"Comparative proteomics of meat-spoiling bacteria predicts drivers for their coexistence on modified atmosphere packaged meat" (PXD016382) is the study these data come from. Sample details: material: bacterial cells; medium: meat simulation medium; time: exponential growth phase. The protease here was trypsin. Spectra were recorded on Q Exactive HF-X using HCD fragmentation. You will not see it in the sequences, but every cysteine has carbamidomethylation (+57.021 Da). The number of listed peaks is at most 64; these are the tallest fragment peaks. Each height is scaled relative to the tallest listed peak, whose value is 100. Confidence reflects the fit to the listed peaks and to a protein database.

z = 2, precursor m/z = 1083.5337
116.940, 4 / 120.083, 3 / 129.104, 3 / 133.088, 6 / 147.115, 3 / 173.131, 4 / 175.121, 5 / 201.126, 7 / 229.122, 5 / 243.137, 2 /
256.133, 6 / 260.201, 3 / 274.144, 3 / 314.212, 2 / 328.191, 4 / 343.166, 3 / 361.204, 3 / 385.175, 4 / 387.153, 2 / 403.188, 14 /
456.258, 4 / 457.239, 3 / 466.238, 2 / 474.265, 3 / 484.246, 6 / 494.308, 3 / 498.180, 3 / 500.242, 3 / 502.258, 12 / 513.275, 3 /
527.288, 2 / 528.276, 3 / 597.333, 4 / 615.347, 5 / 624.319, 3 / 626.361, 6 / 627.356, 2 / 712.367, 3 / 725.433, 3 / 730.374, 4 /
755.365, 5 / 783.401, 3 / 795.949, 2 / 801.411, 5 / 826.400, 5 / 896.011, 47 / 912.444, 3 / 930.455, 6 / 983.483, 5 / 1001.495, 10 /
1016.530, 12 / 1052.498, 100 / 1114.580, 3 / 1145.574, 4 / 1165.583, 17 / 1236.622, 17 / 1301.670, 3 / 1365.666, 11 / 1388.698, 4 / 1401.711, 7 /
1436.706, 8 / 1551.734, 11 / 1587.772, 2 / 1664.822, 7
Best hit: SSVEVLDAEAIPEAMTNAYR, probability 90%
Modifications: none; Molecular formula: C92H148N24O34S; Calculated monoisotopic mass: 2165.0310 Da; Precursor mass error: +10.1 ppm; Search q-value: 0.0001
Explained peaks: 175.121 y1; 201.126 internal-VE-CO; 229.122 internal-VE; 256.133 b3-H2O; 274.144 b3; 328.191 internal-VEV; 385.175 b4-H2O; 403.188 b4; 457.239 internal-EVLD; 474.265 a5; 484.246 b5-H2O; 502.258 b5; 597.333 b6-H2O; 615.347 b6; 624.319 y5; 712.367 b7-H2O; 730.374 b7; 755.365 y6; 783.401 b8-H2O; 801.411 b8; 826.400 y7; 912.444 b9-H2O; 930.455 b9; 983.483 b10-H2O; 1001.495 b10; 1052.498 y9; 1114.580 b11; 1165.583 y10; 1236.622 y11; 1365.666 y12; 1436.706 y13; 1551.734 y14; 1664.822 y15